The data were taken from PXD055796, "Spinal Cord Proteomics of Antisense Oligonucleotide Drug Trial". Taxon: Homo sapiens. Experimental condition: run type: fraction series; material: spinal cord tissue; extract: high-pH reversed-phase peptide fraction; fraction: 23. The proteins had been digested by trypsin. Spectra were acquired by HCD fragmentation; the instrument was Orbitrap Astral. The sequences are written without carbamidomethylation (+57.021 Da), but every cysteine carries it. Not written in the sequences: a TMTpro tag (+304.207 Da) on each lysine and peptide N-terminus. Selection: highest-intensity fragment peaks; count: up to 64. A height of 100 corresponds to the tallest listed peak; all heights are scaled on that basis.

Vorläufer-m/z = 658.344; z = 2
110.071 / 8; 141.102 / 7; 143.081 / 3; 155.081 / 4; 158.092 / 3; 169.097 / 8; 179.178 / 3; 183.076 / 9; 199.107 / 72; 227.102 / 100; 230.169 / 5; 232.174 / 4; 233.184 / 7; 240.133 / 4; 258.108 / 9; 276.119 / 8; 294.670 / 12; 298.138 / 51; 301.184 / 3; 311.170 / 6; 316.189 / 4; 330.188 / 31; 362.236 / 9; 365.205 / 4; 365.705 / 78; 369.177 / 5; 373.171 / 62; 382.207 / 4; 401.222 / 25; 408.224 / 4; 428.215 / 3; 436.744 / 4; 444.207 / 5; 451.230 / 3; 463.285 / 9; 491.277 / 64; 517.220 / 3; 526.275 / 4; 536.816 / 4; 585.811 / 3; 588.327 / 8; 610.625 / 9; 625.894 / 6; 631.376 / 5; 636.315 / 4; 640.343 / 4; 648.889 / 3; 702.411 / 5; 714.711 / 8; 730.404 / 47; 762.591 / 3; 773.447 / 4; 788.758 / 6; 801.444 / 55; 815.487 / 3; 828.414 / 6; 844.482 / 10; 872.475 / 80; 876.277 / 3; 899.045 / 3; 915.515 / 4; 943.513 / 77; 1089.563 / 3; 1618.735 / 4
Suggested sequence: GEPAAAAAPEAG [0.99]
Modifications: only the fixed ones; Monoisotopic mass: 1314.6740 Da; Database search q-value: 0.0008; From protein: Myristoylated alanine-rich C-kinase substrate (MARCKS, P29966); Residues: 88-99; Neutral mass: 1314.673 Da; Peptide ends: one end was not made by the enzyme; Order not shown by the fragments: E10-G12
Assigned peaks:
mz,ion
141.102,internal-PA-CO
143.081,internal-AA
169.097,internal-PA
199.107,internal-EP-CO
227.102,internal-EP
240.133,internal-PAA
258.108,y3-H2O
276.119,y3
298.138,internal-EPA
311.170,internal-PAAA
362.236,b1
369.177,internal-EPAA
373.171,y4
382.207,internal-PAAAA
444.207,y5
463.285,a2
491.277,b2
588.327,b3
702.411,a5
730.404,b5
773.447,a6
801.444,b6
844.482,a7
872.475,b7
915.515,a8
943.513,b8